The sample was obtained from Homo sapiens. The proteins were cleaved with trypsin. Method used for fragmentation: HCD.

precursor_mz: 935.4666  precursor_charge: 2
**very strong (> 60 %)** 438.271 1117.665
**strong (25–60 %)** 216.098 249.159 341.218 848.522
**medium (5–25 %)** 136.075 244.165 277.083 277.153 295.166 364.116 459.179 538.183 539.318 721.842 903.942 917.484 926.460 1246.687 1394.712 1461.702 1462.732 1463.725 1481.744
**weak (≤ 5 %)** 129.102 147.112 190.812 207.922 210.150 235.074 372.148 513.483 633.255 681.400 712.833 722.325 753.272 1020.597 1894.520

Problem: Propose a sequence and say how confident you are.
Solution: {"NTSSSM[Oxidation]EPTAPLVTPPPK": "firm"}

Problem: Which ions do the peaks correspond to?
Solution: 147.112 -> y1 | 244.165 -> y2 | 341.218 -> y3 | 438.271 -> y4 | 539.318 -> y5 | 848.522 -> y8 | 1117.665 -> y11 | 216.098 -> b2 | 753.272 -> b7 | 129.102 -> y1-H2O | 372.148 -> b4-H2O | 459.179 -> b5-H2O | 926.460 -> parent-H2O²⁺ | 235.074 -> internal SM[Oxidation] | 277.083 -> internal M[Oxidation]E | 364.116 -> internal SM[Oxidation]E

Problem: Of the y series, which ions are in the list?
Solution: y1, y2, y3, y4, y5, y8 and y11.